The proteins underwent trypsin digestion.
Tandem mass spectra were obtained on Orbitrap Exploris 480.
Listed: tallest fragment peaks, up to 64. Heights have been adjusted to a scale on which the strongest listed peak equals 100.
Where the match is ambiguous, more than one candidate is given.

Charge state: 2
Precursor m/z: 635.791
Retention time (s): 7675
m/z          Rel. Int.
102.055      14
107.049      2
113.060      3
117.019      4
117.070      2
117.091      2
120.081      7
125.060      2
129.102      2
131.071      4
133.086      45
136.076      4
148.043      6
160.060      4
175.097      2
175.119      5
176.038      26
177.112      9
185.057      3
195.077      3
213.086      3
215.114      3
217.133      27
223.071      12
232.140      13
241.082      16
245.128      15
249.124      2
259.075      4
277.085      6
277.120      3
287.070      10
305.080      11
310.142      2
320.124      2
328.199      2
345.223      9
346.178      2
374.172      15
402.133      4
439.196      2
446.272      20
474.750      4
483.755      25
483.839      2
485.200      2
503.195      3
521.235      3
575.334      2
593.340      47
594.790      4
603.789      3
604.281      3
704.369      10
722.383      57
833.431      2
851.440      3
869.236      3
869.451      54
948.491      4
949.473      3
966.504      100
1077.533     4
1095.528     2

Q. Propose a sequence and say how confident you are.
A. [Formyl]-M[Oxidation]EPFEFTLGR
Certainty: high, 90%
Other candidates: none

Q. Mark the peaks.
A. 175.119 = y1; 232.140 = y2; 345.223 = y3; 446.272 = y4; 593.340 = y5; 722.383 = y6; 869.451 = y7; 966.504 = y8; 483.755 = y8++; 176.038 = b1; 305.080 = b2; 402.133 = b3; 215.114 = y2-NH3; 328.199 = y3-NH3; 575.334 = y5-H2O; 704.369 = y6-H2O; 851.440 = y7-H2O; 948.491 = y8-H2O; 949.473 = y8-NH3; 474.750 = y8-H2O++; 1077.533 = y9-H2O; 241.082 = b2-CH4SO; 287.070 = b2-H2O; 485.200 = b4-CH4SO; 148.043 = a1; 277.085 = a2; 603.789 = precursor-CH4SO++; 217.133 = internal PF-CO; 245.128 = internal PF; 249.124 = internal FT; 277.120 = internal FE; 374.172 = internal EPF; 102.055 = E immonium; 120.081 = F immonium

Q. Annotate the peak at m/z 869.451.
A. m/z 869.451 is labelled y7, which refers to the last 7 residues (FEFTLGR), charge 1+.

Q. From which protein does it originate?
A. Large ribosomal subunit protein mL44 (MRPL3, P36516), residues 219 to 228.

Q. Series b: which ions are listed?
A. b1, b2 and b3.